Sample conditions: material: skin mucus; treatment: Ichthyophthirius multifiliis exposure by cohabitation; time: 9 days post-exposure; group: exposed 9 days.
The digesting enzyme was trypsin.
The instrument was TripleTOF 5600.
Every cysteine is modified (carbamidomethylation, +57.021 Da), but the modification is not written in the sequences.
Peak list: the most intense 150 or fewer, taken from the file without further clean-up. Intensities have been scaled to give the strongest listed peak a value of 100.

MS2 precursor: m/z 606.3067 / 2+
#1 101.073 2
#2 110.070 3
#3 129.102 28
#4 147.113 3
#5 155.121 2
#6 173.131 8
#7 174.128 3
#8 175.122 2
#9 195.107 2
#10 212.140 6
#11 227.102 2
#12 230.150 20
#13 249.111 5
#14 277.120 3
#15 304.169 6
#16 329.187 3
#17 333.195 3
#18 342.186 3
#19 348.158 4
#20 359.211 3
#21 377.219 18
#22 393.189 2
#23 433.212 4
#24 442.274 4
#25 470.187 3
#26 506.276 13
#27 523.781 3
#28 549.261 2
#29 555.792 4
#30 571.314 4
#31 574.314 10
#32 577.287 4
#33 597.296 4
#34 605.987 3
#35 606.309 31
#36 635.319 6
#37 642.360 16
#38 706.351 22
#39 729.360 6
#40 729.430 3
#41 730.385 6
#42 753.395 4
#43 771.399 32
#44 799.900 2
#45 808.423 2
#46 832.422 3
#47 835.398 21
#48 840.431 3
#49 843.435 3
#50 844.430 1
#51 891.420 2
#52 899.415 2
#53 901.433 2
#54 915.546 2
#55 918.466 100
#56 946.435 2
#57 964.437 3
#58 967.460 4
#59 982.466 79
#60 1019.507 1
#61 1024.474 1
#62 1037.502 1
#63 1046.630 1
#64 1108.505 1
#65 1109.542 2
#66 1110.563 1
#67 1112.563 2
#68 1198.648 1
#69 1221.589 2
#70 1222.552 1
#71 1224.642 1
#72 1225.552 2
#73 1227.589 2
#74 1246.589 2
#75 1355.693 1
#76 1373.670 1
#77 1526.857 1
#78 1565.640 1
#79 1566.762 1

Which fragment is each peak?
175.122: y1 +R, 393.189: y3 +AM[+15.9949], 506.276: y4 +L, 635.319: y5 +E, 835.398: y7 +EA, 982.466: y8 +F, 1110.563: y9 +K, 555.792: y9++, 230.150: b2 +TK, 377.219: b3 +F, 706.351: b6 +EAE, 1037.502: b9 +LAM[+15.9949], 642.360: y6-CH4SO, 771.399: y7-CH4SO, 918.466: y8-CH4SO, 212.140: b2-H2O, 359.211: b3-H2O, 574.314: precursor-CH4SO++, 597.296: precursor-H2O++, 606.309: precursor++, 348.158: int FEA

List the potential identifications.
TKFEAELAM[+15.9949]R
Certainty: 0.99

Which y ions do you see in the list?
y1, y3, y4, y5, y7, y8 and y9.